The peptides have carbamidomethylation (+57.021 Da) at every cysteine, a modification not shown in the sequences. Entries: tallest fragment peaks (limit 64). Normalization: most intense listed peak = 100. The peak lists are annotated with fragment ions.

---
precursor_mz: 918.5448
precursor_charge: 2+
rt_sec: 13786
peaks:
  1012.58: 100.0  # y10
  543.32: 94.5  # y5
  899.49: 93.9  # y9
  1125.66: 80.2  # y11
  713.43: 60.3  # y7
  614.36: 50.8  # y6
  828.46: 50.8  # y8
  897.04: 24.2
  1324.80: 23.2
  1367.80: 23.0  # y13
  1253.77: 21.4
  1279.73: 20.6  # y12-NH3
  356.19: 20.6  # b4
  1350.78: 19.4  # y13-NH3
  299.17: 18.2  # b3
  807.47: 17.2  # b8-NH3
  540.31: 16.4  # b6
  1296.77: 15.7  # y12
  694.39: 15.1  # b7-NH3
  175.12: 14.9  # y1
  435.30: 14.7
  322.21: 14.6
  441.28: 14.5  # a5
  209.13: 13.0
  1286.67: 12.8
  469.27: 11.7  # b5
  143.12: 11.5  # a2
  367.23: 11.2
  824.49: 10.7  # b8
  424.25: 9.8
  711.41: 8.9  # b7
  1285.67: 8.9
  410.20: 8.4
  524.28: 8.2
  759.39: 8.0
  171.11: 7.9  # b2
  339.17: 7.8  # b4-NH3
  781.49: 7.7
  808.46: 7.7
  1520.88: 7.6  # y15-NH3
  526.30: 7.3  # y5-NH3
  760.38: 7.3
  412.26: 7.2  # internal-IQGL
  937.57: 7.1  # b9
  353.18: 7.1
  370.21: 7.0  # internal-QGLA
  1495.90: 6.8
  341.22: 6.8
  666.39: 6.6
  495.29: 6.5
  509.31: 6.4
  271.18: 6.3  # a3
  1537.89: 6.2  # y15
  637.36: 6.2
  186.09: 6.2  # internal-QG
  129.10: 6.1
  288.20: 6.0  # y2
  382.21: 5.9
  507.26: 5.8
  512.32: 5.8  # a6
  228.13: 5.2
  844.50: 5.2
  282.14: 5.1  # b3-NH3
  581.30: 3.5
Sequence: GIQGLAK(+43.01)LIADVAPSAIR
Conf.: 0.99
Chemical formula: C81H142N24O24
Calculated monoisotopic mass: 1835.0629 Da
Error: +6.6 ppm
Share of listed intensity explained: 75%
Bonds covered: 14 of 17
Source protein: Flap endonuclease 1 (FEN1, P39748)
Residues: 2-19
Taxon: Homo sapiens

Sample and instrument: This sample is of Homo sapiens origin. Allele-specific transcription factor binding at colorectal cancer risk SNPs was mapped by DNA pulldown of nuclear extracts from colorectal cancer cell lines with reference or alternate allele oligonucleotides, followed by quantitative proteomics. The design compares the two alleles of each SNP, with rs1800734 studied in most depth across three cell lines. Sample conditions: strain: LoVo. The protein sample was treated with trypsin for digestion. Fragmented by HCD.